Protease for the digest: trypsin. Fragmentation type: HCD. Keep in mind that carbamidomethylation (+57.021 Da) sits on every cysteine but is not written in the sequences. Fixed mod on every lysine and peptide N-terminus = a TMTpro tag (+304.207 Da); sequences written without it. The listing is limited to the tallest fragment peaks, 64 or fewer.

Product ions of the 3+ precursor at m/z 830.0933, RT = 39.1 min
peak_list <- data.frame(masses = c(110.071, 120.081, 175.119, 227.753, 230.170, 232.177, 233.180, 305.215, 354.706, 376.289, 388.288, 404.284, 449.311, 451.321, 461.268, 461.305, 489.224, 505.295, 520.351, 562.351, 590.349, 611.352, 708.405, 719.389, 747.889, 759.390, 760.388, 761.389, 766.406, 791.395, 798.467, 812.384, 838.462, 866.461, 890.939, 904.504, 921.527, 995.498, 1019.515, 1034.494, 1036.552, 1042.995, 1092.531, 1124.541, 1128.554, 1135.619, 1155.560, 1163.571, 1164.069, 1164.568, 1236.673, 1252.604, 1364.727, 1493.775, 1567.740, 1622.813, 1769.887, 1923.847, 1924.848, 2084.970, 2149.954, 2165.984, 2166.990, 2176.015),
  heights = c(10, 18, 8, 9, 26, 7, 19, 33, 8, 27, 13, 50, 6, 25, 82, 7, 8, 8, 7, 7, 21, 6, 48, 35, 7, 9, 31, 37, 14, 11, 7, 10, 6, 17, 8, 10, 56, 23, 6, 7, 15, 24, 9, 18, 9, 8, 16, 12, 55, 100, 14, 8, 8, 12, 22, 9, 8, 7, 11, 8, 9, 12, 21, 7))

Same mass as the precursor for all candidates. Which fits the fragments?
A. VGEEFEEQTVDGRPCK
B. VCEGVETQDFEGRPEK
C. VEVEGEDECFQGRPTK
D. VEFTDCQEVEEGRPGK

Candidate A, VGEEFEEQTVDGRPCK.

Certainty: confident, 99%
Interpreted peaks: imm. F (120.081), cleaved tag (305.215), y3^2+ (354.706), a1 (376.289), b1 (404.284), y1 (451.321), y5^2+ (461.268), b2 (461.305), a3 (562.351), b3 (590.349), y2 (611.352), y3 (708.405), b4 (719.389), a5 (838.462), b5 (866.461), b13^2+ (890.939), y5-17 (904.504), y5 (921.527), b6 (995.498), y15-17^2+ (1034.494), y6 (1036.552), y15^2+ (1042.995), b7 (1124.541), y7 (1135.619), y8 (1236.673), b8 (1252.604), y9 (1364.727), y10 (1493.775), b11 (1567.740), y11 (1622.813), y12 (1769.887)